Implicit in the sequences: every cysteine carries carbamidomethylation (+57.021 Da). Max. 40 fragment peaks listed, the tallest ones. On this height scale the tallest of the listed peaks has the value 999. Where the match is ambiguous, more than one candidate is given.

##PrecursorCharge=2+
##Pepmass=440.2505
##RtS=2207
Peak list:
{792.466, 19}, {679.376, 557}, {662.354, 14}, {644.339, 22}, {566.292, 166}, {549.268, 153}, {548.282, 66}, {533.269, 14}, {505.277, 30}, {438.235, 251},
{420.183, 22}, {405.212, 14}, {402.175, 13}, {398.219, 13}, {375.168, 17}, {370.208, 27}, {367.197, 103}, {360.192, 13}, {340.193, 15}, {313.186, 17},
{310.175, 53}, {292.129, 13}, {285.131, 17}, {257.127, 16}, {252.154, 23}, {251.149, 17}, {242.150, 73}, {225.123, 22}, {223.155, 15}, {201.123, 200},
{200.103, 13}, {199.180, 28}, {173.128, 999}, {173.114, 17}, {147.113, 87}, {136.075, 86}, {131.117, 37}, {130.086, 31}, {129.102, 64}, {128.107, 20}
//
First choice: SLLQAGYK
Confidence in the match: confident, 99%
Precursor error: +0.3 ppm
Matched intensity: 88%
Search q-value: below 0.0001
From protein: Prothrombin (F2, P00734)
Residues: 491-498
Protein's organism: Homo sapiens
Observed mass: 878.486 Da
Peptide ends: one end was not made by the enzyme
Annotation: 173.13 = a2, 679.38 = y6, 438.24 = y4, 201.12 = b2, 566.29 = y5, 549.27 = y5-NH3, 367.20 = y3, 147.11 = y1, 136.08 = Imm-Y, 242.15 = int LQ, 129.10 = y1-H2O, 310.18 = y2, 130.09 = y1-NH3, 370.21 = int LQAG, 792.47 = y7, 313.19 = int LQA, 257.13 = int QAG, 340.19 = y6++, 662.35 = y6-NH3, 200.10 = int QA, 292.13 = int AGY

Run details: Species sampled: Homo sapiens. Sample details: material: L-PRF conditioned medium; extract: conditioned medium, 3 kDa ultrafiltration. Cleavage enzyme: trypsin. Setup: LTQ Orbitrap Elite, HCD.